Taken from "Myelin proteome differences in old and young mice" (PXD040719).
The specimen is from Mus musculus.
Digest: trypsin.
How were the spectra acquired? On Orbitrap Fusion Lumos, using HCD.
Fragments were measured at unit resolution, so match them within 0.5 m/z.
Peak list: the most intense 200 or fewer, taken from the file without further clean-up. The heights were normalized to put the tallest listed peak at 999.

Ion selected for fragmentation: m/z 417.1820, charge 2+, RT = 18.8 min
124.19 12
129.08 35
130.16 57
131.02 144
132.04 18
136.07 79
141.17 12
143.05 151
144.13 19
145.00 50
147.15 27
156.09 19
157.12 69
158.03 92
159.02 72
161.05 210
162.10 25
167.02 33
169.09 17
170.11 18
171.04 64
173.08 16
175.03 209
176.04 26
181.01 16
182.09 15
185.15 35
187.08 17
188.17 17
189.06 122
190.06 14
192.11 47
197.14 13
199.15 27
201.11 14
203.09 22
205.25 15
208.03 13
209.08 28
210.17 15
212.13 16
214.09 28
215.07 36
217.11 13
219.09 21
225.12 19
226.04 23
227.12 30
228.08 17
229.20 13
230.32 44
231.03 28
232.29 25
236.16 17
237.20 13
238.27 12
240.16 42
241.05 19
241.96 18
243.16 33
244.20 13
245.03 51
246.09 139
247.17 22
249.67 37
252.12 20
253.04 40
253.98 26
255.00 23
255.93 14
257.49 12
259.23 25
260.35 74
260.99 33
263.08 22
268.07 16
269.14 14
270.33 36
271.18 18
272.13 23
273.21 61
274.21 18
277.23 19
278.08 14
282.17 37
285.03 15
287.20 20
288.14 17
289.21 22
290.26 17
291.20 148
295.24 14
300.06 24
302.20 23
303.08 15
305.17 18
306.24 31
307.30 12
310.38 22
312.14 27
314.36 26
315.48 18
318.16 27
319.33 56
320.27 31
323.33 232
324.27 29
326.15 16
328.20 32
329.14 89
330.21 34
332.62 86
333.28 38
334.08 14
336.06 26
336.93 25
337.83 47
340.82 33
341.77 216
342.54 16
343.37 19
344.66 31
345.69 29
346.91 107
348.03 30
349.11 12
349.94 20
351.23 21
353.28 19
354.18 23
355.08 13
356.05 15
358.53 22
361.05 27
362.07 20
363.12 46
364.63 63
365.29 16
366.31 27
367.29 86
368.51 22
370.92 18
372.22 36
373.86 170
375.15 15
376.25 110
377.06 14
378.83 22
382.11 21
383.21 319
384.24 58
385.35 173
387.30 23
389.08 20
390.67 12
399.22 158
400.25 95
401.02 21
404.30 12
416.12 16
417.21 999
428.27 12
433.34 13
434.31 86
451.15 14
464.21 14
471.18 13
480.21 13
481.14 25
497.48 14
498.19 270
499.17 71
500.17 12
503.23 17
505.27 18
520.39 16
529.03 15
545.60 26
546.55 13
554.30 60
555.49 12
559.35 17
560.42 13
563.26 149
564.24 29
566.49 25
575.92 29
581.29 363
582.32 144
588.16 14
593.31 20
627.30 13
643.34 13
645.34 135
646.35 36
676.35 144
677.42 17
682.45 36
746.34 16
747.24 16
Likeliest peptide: STM(ox)DHAR
Assignment confidence: 99%
Other candidates: -
Chemical formula: C31H52N12O13S | Precursor error: -0.4 ppm | Backbone bonds with an ion: 6 of 6 | From protein: Myelin basic protein (Mbp, P04370) | Species: Mus musculus | Peptide ends: one end was not made by the enzyme
Identified fragments: 158.03 y_1-17 | 161.05 a_2 | 171.04 b_2-18 | 175.03 y_1 | 189.06 b_2 | 246.09 y_2 | 249.67 y_4^2+ | 323.33 y_5^2+ | 336.06 b_3 | 373.86 y_6^2+ | 383.21 y_3 | 384.24 y_3 iso1 | 451.15 b_4 | 498.19 y_4 | 499.17 y_4 iso1 | 588.16 b_5 | 645.34 y_5 | 646.35 y_5 iso1